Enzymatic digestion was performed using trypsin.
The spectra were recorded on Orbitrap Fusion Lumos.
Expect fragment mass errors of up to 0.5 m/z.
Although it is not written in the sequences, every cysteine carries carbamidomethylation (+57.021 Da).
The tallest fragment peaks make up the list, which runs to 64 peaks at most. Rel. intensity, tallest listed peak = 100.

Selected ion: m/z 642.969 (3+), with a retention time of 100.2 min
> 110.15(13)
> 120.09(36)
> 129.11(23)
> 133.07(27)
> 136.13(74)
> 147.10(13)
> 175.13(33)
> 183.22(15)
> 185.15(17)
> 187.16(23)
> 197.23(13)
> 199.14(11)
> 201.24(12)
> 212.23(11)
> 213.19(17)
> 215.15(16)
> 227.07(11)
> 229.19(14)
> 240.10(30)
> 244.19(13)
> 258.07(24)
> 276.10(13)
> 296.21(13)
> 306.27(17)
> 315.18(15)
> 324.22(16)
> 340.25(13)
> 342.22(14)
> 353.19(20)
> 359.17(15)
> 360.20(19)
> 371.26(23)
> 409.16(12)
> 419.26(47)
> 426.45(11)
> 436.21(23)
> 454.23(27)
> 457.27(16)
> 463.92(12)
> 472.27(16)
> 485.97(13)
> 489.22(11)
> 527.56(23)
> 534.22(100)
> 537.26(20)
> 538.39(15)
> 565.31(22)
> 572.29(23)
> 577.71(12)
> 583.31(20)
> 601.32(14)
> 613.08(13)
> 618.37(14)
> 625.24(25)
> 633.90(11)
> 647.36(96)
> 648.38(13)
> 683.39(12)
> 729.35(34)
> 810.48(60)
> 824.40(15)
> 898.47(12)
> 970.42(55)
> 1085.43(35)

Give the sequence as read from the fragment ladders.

The 3+ precursor at m/z 642.969 corresponds to a neutral mass of 1925.885 Da.

Reading from the C-terminal end, the y series starts at water plus a proton (19.018):
y1 175.13: +156.11 = R
y2 306.27: +131.14 = M
y3 419.26: +112.99 = L/I
y4 534.22: +114.96 = D
y5 647.36: +113.14 = L/I
y6 810.48: +163.12 = Y
y7 970.42: +159.94 = C(+57.02)
y8 1085.43: +115.01 = D
Delta (MH+ - last y): 841.46 = unidentified residues

For the b series, read from the N-terminus and start from a proton (1.007):
b2 258.07: +257.06 = a gap that could be A + W, or C(+57.02) + P, or E + K/Q, or R + T
b3 371.26: +113.19 = L/I
b4 472.27: +101.01 = T
b5 601.32: +129.05 = E
b6 729.35: +128.03 = K/Q

Across the two ladders, b 729.35 to the complement of y 1085.43: 113.12 = L/I

Together the steps give [gap 257.06]LTE(K/Q)LDCYLDLMR, with each open stretch written as its mass. L stands for leucine or isoleucine, which have the same mass.

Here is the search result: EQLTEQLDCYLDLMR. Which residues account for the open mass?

257.06 = EQ (calculated 257.101)
The whole peptide comes to 1925.886 Da, against 1925.885 measured.

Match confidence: almost certain
Peak annotations: imm. Y at 136.13, y1 at 175.13, b2-H2O at 240.10, b2 at 258.07, y2 at 306.27, y5^2 at 324.22, b3-H2O at 353.19, b3 at 371.26, y3 at 419.26, b4-H2O at 454.23, b4 at 472.27, y7^2 at 485.97, y4 at 534.22, b5-H2O at 583.31, b5 at 601.32, y5 at 647.36, y5 M+1 at 648.38, b6 at 729.35, y6 at 810.48, b7-H2O at 824.40, y7 at 970.42, y8 at 1085.43